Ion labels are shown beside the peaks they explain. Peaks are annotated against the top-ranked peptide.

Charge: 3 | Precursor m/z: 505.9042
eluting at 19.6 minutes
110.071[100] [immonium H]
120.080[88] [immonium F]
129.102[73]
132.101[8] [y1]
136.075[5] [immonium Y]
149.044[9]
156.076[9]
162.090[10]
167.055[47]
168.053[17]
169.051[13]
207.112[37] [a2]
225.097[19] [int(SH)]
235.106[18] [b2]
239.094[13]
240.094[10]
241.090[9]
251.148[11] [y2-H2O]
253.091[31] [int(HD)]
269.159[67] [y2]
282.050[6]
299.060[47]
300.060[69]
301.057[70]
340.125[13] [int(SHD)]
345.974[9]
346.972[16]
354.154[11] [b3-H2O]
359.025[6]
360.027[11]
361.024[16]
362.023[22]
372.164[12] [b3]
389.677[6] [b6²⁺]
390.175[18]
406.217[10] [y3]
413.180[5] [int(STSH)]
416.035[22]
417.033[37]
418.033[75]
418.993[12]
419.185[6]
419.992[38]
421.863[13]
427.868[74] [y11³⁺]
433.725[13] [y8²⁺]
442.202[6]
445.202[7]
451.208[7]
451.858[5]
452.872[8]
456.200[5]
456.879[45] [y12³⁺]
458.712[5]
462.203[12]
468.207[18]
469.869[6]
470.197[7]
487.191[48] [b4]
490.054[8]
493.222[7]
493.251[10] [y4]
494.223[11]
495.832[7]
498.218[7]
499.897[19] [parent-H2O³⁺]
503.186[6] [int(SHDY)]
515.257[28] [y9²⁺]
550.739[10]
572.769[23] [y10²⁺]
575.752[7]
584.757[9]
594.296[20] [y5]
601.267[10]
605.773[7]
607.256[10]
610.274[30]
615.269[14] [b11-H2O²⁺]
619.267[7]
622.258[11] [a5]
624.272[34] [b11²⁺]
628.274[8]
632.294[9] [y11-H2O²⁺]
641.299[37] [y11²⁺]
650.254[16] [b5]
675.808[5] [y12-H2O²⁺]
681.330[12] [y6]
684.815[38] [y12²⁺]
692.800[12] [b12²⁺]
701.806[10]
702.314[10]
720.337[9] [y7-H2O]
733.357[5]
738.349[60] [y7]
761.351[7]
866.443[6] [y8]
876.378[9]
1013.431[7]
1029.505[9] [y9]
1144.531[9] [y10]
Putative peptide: FSHDYKGSTSHHL
Reliability: confident
Modifications: none | Chemical formula: C67H94N20O21 | Error: +0.3 ppm | Intensity explained: 51% | Cleavages seen: 12 of 12 | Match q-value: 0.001 | Source protein: Apolipoprotein B-100 (APOB, P04114) | Location: 1942-1954 | Species: Homo sapiens | Residues the ladder does not order: none

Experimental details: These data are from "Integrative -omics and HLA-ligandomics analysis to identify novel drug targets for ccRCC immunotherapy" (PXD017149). The sample analysed here came from Homo sapiens. Sample conditions: material: tumor tissue; clinical group: clear cell renal cell carcinoma; extract: HLA class II peptides (Tü39 and L243 immunoprecipitation). The peptides were not produced by a protease digestion step. MS/MS on LTQ Orbitrap, fragmentation by HCD.